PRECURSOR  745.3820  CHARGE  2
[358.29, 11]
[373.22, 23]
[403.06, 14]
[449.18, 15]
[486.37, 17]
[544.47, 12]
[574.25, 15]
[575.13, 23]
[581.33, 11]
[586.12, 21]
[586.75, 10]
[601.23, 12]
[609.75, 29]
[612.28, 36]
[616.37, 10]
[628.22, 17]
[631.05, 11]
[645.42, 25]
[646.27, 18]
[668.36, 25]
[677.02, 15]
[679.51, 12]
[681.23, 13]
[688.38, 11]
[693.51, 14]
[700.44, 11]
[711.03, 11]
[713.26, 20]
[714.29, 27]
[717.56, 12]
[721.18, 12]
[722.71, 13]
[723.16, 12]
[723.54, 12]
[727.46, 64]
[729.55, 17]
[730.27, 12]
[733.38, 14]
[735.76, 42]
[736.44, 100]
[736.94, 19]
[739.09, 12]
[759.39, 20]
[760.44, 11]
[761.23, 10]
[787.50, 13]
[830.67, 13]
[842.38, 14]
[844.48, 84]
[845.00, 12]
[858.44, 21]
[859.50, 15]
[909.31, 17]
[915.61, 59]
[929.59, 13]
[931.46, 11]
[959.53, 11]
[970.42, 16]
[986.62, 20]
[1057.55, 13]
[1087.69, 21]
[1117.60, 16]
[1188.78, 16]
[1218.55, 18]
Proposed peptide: WDTTAAGSDVIVVR - 99%
Modifications: none | Explained intensity: 36% | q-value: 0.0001 | Protein: Mitochondrial import inner membrane translocase subunit Tim21 (AB1Y20_023676, A0AB34JEI2) | Location: 176-189 | Measured neutral mass: 1488.749 Da | Residues the ladder does not order: W1-D2, D9-V10, V12-R14
Ion assignments:
m/z 373.22: y3
m/z 403.06: b3
m/z 486.37: y4
m/z 544.47: y11(2+)
m/z 575.13: b5
m/z 628.22: b6-18
m/z 646.27: b6
m/z 700.44: y6
m/z 736.44: parent-18(2+)
m/z 787.50: y7
m/z 844.48: y8
m/z 915.61: y9
m/z 986.62: y10
m/z 1087.69: y11
m/z 1117.60: b11
m/z 1188.78: y12

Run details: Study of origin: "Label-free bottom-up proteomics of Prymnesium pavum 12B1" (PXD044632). Species sampled: Prymnesium parvum. Protein cleavage by trypsin. The fragmentation method was CID, and the measurements were made on Orbitrap Fusion. Fragment masses are of low resolution, good to about 0.5 m/z.